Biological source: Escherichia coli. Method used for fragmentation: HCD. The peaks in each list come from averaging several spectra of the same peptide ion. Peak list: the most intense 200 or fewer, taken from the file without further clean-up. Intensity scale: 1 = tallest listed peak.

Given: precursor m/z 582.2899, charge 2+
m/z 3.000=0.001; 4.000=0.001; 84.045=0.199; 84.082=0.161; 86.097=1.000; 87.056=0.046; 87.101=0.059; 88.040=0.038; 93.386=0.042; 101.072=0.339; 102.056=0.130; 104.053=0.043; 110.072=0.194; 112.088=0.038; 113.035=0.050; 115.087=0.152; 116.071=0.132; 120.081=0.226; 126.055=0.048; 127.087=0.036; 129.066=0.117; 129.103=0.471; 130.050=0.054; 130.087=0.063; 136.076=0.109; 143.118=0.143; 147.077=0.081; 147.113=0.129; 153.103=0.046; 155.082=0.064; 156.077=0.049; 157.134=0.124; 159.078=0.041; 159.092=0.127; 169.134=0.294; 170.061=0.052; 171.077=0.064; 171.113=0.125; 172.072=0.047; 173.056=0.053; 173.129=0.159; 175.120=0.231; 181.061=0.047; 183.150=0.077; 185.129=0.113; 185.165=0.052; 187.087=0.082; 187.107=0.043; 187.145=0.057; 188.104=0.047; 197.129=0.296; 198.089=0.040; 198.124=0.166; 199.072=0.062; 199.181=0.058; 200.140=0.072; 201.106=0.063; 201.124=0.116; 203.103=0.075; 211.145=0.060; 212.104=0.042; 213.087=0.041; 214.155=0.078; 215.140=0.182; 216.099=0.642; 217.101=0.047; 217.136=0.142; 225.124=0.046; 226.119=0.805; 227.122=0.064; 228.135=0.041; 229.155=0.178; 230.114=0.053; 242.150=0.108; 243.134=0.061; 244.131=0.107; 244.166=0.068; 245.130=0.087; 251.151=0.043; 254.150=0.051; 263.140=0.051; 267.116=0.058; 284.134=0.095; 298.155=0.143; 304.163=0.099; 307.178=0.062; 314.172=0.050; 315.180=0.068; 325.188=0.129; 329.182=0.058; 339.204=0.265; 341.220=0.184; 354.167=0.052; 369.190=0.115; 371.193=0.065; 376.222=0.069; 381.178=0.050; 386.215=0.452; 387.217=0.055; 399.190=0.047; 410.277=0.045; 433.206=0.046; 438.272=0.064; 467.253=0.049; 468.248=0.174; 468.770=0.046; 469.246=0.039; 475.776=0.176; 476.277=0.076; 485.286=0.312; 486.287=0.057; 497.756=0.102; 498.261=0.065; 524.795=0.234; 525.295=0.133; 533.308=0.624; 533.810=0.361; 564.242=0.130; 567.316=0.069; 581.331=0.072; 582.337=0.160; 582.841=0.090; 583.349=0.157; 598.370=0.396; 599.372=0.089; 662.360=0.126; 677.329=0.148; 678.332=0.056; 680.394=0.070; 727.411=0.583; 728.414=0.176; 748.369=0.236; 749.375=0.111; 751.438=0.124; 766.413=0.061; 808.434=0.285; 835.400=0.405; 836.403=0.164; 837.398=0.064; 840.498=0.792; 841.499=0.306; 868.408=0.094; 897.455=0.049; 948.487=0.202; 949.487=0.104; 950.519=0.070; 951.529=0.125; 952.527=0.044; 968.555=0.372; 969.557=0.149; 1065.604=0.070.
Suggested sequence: TNLSALMEER (prob. 99%)
Backbone bonds with an ion: 8 of 9
Labelled peaks: 84.045 imm. E-18; 86.097 imm. L/I; 87.056 imm. N; 87.101 imm. L/I isotope; 102.056 imm. E; 104.053 imm. M; 112.088 imm. R-17; 175.120 y1; 188.104 a2; 198.089 b2-18; 199.072 b2-17; 216.099 b2; 217.101 b2 isotope; 304.163 y2; 329.182 b3; 399.190 b4-17; 433.206 y3; 469.246 b5-18; 564.242 y4; 677.329 y5; 678.332 y5 isotope; 748.369 y6; 749.375 y6 isotope; 835.400 y7; 836.403 y7 isotope; 837.398 y7 2nd isotope; 948.487 y8; 949.487 y8 isotope